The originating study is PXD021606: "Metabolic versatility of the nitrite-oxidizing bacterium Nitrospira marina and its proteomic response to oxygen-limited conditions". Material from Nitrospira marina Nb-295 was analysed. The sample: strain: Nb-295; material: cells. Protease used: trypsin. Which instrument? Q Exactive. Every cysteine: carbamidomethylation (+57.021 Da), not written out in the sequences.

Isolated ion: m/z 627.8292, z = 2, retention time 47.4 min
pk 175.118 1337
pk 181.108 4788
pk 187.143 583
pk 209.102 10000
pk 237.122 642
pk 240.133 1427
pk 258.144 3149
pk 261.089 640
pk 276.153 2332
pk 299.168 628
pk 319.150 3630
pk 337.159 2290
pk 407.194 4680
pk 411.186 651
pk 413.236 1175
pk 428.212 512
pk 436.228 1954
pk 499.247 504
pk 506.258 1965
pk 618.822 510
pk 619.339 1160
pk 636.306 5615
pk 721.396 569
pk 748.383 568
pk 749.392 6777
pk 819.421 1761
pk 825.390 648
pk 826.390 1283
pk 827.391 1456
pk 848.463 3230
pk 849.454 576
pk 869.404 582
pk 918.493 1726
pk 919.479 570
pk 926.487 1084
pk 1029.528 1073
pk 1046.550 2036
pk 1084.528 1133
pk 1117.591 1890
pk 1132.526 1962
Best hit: HAQVAEMVLEK (secure, 99%)
Precursor mass error: +0.0 ppm
Explained intensity: 58%
Cleavages seen: 7 of 10
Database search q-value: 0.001
Observed mass: 1253.644 Da
Fragment assignments: [(181.108, "a2"), (209.102, "b2"), (258.144, "y2-H2O"), (261.089, "int. EM"), (276.153, "y2"), (299.168, "int. AQV"), (319.150, "b3-H2O"), (337.159, "b3"), (428.212, "int. QVAE"), (436.228, "b4"), (618.822, "parent-H2O++"), (619.339, "y5"), (636.306, "b6"), (748.383, "y6"), (819.421, "y7"), (918.493, "y8"), (1029.528, "y9-NH3"), (1046.550, "y9"), (1117.591, "y10")]